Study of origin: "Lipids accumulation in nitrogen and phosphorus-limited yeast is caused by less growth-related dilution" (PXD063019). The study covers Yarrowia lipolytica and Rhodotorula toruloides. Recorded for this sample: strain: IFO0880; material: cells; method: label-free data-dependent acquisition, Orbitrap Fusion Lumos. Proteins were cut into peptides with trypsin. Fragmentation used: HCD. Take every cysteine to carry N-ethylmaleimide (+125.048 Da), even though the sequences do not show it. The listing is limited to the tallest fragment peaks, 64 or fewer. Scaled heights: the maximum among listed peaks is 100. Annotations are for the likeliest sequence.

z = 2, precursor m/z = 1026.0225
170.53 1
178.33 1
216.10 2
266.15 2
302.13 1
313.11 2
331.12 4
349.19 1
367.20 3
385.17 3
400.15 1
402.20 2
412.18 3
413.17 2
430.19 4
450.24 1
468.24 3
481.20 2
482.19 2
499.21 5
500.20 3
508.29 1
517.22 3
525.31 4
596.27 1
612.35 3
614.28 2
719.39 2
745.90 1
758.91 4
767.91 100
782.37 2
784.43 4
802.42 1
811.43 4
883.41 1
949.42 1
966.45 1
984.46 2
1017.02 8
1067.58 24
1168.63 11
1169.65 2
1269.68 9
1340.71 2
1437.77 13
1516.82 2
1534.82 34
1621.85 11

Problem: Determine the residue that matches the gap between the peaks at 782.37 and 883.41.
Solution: The match is threonine (T): gap 101.04, residue mass 101.05.

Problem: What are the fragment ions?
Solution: y5 (525.31), y6 +S (612.35), y8 +TA (784.43), y11 +PSV (1067.58), y12 +T (1168.63), y13 +T (1269.68), y14 +A (1340.71), y15 +P (1437.77), y15^2 (719.39), y16 +P (1534.82), y16^2 (767.91), y17 +S (1621.85), y17^2 (811.43), b2 +QS (216.10), b3 +D (331.12), b4 +V (430.19), b5 +S (517.22), b6 +P (614.28), b8 +PA (782.37), b9 +T (883.41), b10 +T (984.46), y5-NH3 (508.29), y16-H2O (1516.82), y16-H2O^2 (758.91), y17-H2O^2 (802.42), b3-H2O (313.11), b4-H2O (412.18), b4-NH3 (413.17), b5-H2O (499.21), b5-NH3 (500.20), b6-H2O (596.27), b10-H2O (966.45), a4 (402.20), parent-H2O^2 (1017.02), PPA internal (266.15), SDV internal (302.13), PPAT internal (367.20), PPATT internal (468.24)

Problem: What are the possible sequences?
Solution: QSDVSPPATTPSVTASPGPVR
Chance of being right: 0.99

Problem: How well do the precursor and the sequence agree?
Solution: Compared with the calculated m/z (1026.0238), the error amounts to -1.3 ppm.